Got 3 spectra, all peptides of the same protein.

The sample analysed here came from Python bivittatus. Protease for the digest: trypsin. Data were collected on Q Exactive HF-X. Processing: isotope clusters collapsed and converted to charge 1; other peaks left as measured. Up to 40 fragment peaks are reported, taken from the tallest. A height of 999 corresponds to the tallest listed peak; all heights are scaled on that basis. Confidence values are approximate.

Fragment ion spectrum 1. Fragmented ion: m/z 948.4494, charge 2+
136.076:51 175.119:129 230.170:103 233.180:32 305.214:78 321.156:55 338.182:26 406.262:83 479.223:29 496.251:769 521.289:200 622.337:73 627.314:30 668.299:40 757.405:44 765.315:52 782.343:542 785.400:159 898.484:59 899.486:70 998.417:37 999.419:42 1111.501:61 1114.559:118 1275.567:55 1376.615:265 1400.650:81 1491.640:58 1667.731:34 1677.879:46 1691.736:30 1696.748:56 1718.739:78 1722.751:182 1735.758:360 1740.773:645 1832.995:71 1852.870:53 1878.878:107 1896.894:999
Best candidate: (tmtpro)-TDTYITDNGDGTYR [99%]
Labelled peaks:
136.08 immonium Y
175.12 y1
305.21 tag ion
321.16 y2-NH3
338.18 y2
406.26 b1
479.22 y4-NH3
496.25 y4
521.29 b2
622.34 b3
668.30 y6
757.41 a4
765.32 y7-NH3
782.34 y7
785.40 b4
898.48 b5
998.42 y9
999.42 y9 M+1
1111.50 y10
1114.56 b7
1400.65 b10

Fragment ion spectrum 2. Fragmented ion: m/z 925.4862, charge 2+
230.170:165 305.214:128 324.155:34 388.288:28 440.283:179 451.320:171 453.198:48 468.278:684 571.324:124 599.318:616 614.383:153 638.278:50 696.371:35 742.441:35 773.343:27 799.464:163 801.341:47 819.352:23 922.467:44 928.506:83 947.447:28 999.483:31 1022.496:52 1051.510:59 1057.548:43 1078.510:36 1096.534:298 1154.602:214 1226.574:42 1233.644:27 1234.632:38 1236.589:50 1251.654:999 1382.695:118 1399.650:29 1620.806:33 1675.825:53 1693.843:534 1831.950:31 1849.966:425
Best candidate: (tmtpro)-YMPPEEGQYK(tmtpro) [99%]
Labelled peaks:
305.21 tag ion
324.16 internal PPE
440.28 a1
451.32 y1
453.20 internal PPEE
468.28 b1
571.32 a2
599.32 b2
614.38 y2
638.28 internal PPEEGQ
696.37 b3
742.44 y3
799.46 y4
922.47 b5
928.51 y5
1051.51 b6
1057.55 y6
1154.60 y7
1233.64 y8-H2O
1234.63 y8-NH3
1236.59 b8
1251.65 y8
1382.70 y9
1399.65 b9
1849.97 prec

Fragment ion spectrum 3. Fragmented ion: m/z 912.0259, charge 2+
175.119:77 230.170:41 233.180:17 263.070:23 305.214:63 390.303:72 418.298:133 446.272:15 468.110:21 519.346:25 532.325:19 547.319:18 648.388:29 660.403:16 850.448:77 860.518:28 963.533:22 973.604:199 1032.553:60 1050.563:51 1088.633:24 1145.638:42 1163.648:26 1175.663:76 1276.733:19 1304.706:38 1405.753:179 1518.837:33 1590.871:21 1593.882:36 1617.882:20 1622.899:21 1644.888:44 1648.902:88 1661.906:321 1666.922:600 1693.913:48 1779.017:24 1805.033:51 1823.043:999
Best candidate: (tmtpro)-ITESDLSLLTASIR [99%]
Labelled peaks:
175.12 y1
305.21 tag ion
390.30 a1
418.30 b1
446.27 y4
519.35 b2
547.32 y5
648.39 b3
660.40 y6
850.45 b5
860.52 y8
963.53 b6
973.60 y9
1032.55 b7-H2O
1050.56 b7
1088.63 y10
1145.64 b8-H2O
1163.65 b8
1175.66 y11
1276.73 b9
1304.71 y12
1405.75 y13
1823.04 prec

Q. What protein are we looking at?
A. Filamin-C (FLNC, A0A9F5IMK9).